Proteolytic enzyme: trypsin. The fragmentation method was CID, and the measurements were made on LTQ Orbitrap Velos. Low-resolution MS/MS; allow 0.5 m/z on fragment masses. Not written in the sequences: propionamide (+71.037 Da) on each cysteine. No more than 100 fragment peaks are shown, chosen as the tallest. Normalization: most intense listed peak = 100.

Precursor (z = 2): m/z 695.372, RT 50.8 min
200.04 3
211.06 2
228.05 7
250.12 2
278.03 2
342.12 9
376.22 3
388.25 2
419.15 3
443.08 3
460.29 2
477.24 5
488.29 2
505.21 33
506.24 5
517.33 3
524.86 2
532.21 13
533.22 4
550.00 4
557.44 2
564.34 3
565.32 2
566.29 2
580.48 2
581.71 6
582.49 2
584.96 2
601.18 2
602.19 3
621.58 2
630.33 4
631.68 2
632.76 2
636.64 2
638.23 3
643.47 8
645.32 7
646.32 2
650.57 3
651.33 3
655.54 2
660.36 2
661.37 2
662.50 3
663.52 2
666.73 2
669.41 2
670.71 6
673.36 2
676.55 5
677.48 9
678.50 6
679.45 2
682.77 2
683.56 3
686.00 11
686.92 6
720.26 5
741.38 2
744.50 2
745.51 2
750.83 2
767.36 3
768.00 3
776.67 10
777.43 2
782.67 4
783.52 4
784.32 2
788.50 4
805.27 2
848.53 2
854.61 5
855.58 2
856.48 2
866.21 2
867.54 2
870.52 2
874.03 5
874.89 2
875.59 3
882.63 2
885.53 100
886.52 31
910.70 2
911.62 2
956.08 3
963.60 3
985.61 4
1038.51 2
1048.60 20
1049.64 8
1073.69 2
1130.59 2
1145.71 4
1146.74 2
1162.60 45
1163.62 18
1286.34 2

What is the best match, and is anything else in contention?
* NINYPSALEGALK (confident)

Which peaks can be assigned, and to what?
200.04 = a2; 228.05 = b2; 342.12 = b3; 388.25 = y4; 477.24 = a4; 505.21 = b4; 506.24 = b4 isotope; 517.33 = y5; 524.86 = y10²⁺; 602.19 = b5; 630.33 = y6; 686.00 = parent-H2O²⁺; 788.50 = y8; 885.53 = y9; 886.52 = y9 isotope; 1048.60 = y10; 1049.64 = y10 isotope; 1162.60 = y11; 1163.62 = y11 isotope

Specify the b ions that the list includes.
b2, b3, b4 and b5.

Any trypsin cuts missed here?
None.

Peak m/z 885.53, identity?
For m/z 885.53, the assignment is y9: the last 9 residues (PSALEGALK), charge 1+.

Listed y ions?
y4, y5, y6, y8, y9, y10 and y11.